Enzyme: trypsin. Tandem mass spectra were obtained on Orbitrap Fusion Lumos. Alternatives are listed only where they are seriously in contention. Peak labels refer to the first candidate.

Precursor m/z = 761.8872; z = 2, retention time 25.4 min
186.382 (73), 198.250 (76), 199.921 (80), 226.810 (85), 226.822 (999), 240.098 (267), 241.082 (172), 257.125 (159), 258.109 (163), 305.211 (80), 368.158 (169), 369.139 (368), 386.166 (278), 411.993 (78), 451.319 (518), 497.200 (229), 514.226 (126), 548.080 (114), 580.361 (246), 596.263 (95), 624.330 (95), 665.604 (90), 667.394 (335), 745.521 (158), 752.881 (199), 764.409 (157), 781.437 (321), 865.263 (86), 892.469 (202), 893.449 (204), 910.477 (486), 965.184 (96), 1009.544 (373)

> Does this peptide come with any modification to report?
Yes. Modification(s): a TMTpro tag on K10.

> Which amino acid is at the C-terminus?
Lysine, symbol K.

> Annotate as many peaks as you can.
b2-H2O: 240.098
b2-NH3: 241.082
int. QQ: 257.125
b2: 258.109
b3-H2O: 368.158
b3-NH3: 369.139
b3: 386.166
y1: 451.319
b4-NH3: 497.200
b4: 514.226
y2: 580.361
b5-NH3: 596.263
y8-H2O++: 624.330
y3: 667.394
prec-H2O++: 752.881
y4-NH3: 764.409
y4: 781.437
y5-H2O: 892.469
y5-NH3: 893.449
y5: 910.477
y6: 1009.544

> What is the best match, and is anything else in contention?
  QEQQVENSEK[TMTpro] | 0.99

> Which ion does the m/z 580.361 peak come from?
m/z: 580.361 | Ion: y2 | Description: the last 2 residues (EK), charge 1+